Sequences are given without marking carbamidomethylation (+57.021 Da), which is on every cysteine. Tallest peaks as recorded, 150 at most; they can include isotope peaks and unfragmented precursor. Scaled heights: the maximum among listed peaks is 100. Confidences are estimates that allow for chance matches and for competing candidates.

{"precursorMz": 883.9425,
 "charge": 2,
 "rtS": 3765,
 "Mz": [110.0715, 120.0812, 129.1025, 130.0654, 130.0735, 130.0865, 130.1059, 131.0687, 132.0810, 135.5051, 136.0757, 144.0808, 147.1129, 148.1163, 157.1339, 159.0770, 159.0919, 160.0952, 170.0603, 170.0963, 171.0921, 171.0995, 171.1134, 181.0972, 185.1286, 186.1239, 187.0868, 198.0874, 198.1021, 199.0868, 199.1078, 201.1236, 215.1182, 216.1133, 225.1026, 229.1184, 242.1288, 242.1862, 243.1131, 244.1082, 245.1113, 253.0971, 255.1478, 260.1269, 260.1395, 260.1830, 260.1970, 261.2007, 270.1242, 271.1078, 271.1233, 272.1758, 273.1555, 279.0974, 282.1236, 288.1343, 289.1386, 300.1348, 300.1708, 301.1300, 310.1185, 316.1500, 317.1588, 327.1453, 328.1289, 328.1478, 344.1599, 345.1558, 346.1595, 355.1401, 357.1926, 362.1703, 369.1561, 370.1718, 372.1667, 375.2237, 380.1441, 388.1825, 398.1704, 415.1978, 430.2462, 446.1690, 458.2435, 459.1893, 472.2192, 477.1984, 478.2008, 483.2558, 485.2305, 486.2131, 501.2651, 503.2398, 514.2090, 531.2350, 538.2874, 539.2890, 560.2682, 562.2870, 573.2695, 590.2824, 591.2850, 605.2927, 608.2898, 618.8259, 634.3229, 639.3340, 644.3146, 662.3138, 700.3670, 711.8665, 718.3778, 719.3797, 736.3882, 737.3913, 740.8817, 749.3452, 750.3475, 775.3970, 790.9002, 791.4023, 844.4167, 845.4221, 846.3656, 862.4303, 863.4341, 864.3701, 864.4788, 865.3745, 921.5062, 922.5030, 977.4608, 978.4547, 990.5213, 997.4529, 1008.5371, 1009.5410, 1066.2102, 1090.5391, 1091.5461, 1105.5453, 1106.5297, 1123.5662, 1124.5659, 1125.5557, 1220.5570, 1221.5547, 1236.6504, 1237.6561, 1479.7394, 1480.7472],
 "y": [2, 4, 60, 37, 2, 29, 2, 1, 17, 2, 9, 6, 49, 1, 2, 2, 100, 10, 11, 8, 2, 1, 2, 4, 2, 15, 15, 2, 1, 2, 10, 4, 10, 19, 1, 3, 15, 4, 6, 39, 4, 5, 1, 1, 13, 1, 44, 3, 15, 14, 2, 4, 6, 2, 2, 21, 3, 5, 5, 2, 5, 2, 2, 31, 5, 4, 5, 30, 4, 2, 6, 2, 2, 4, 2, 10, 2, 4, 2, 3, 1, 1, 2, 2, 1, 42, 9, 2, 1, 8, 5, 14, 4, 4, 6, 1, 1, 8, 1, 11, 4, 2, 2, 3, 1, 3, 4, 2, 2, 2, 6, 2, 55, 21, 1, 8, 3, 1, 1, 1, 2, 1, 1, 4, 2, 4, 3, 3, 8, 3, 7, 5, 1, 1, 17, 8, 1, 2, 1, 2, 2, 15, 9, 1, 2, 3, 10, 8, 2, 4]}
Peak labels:
129.1025  y1-H2O
130.0865  y1-NH3
136.0757  immonium Y
147.1129  y1
148.1163  y1 iso1
159.0770  internal TG
159.0919  immonium W
160.0952  immonium W iso1
171.1134  internal PT-CO
181.0972  internal PT-H2O
186.1239  internal GK
199.1078  internal PT
201.1236  internal LD-CO
216.1133  internal GW-CO
229.1184  internal LD
242.1862  y2-H2O
244.1082  internal GW
245.1113  internal GW iso1
260.1395  a2
260.1970  y2
261.2007  y2 iso1
270.1242  b2-H2O
272.1758  internal WL-CO
273.1555  internal SGK
279.0974  internal YD
288.1343  b2
289.1386  b2 iso1
300.1708  internal WL
316.1500  internal LDS
317.1588  a3
327.1453  b3-H2O
328.1478  b3-H2O iso1
344.1599  internal PTY-H2O
345.1558  b3
346.1595  b3 iso1
357.1926  internal GWL
362.1703  internal PTY
375.2237  y3
380.1441  internal TYD
388.1825  internal DSGK
415.1978  internal WLD
458.2435  internal TGWL
472.2192  internal GWLD
477.1984  internal PTYD
478.2008  internal PTYD iso1
503.2398  a4
531.2350  b4
538.2874  y4
539.2890  y4 iso1
562.2870  y10++
590.2824  internal PTYDI
591.2850  internal PTYDI iso1
618.8259  y11++
639.3340  y5
644.3146  b5
711.8665  y12++
718.3778  y6-H2O
719.3797  y6-H2O iso1
736.3882  y6
737.3913  y6 iso1
790.9002  y14++
791.4023  y14++ iso1
864.4788  y7
921.5062  y8
922.5030  y8 iso1
990.5213  y9-H2O
1008.5371  y9
1009.5410  y9 iso1
1105.5453  y10-H2O
1106.5297  y10-NH3
1123.5662  y10
1124.5659  y10 iso1
1236.6504  y11
1237.6561  y11 iso1
1479.7394  y13
Top candidate: WTGWLDSGKPTYDIK 0.99
Chemical formula: C83H119N19O24; Theoretical neutral mass: 1765.8675 Da; Intensity explained: 74%; Cleavages seen: 14 of 14; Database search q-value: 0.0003; Protein match: Mucin-2 (Muc2, Q80Z19); Neutral mass: 1765.870 Da

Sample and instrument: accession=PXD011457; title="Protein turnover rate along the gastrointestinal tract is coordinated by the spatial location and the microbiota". Sample: Mus musculus. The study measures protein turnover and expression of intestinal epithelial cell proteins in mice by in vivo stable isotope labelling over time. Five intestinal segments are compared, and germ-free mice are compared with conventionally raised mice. Epithelial cells were lysed in boiling SDS buffer, digested with LysC by FASP and fractionated by SAX into pH fractions. Mucus samples were prepared by FASP with guanidinium chloride. Analysis was by nanoLC-MS/MS on a Q Exactive. Conditions of this sample: fraction: SAX fraction pH 3. Precursor fragmentation: HCD.